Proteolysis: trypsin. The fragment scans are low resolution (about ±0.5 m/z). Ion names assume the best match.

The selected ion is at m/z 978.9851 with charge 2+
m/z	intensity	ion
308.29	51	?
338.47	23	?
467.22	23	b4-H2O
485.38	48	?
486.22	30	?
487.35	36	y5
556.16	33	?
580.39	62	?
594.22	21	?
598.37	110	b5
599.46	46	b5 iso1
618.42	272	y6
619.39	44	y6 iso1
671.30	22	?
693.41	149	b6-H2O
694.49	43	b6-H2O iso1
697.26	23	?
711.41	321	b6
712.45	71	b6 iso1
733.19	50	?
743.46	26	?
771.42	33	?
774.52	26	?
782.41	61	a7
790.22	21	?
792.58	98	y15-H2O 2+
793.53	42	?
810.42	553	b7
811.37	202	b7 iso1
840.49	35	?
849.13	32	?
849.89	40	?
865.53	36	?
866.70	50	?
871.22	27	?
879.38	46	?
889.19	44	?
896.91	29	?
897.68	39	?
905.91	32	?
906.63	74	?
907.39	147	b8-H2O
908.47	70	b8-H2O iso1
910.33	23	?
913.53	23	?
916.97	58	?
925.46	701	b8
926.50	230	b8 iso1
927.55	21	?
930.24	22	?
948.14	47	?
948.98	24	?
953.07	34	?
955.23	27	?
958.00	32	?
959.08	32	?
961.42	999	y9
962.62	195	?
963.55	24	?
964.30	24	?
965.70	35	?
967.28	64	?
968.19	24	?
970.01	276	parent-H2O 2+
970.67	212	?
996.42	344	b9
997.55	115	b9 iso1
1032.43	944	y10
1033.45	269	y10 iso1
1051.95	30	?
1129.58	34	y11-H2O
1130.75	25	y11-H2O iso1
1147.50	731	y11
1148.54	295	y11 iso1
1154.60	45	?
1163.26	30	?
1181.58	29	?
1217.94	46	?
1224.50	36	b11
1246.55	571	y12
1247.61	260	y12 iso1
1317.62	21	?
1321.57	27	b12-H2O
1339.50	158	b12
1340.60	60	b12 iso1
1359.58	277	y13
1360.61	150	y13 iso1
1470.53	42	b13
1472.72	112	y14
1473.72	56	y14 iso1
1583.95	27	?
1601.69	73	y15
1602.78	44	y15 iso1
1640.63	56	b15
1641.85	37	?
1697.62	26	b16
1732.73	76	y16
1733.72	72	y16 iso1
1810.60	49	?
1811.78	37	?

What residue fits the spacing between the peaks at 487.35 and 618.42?
Delta = 131.07; match: methionine (M) (residue mass 131.04).

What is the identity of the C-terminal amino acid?
Lysine, i.e. K.

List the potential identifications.
- HSMELLVDAPMDMGLGIK [99%]

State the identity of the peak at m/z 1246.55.
The peak at m/z 1246.55 belongs to y12, i.e. the last 12 residues (VDAPMDMGLGIK), charge 1+.